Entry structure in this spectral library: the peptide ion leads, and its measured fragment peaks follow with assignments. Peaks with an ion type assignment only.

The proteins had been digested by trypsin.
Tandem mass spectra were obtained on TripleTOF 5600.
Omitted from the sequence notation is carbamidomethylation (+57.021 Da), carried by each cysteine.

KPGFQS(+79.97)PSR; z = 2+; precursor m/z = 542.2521
{112.085, 6} imm R-NH3
{120.083, 8} imm F
{155.081, 14} int. PG
{175.118, 11} y1
{209.129, 11} b2-NH3
{226.154, 19} b2
{302.149, 12} int. PGF
{342.178, 11} y3-NH3
{359.202, 69} y3
{428.223, 16} y4-H3PO4
{429.219, 22} y8-H3PO4++
{430.205, 14} int. PGFQ
{493.263, 84} parent-H3PO4++
{556.282, 19} y5-H3PO4
{627.321, 22} b6-H3PO4
{703.354, 21} y6-H3PO4
{725.303, 7} b6
{760.373, 73} y7-H3PO4
{801.320, 4} y6
{857.424, 100} y8-H3PO4
{858.348, 25} y7
{891.383, 3} b8-H2O
{909.385, 2} b8
{937.381, 2} y8-H2O
{955.406, 11} y8
Confidence in the match: 99%

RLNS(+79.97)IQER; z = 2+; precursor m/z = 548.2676
{101.071, 13} imm Q
{112.087, 43} imm R-NH3
{157.109, 23} y1-H2O
{158.091, 18} y1-NH3
{175.118, 86} y1
{242.199, 23} a2
{253.167, 37} b2-NH3
{270.194, 38} b2
{287.135, 18} y2-NH3
{304.158, 29} y2
{367.212, 29} b3-NH3
{384.232, 49} b3
{415.193, 19} y3-NH3
{432.217, 37} y3
{453.256, 100} b4-H3PO4
{545.303, 61} y4
{566.339, 77} b5-H3PO4
{614.323, 36} y5-H3PO4
{694.395, 38} b6-H3PO4
{728.369, 78} y6-H3PO4
{823.441, 90} b7-H3PO4
{841.446, 88} y7-H3PO4
{921.414, 19} b7
{939.431, 11} y7
Confidence in the match: 99%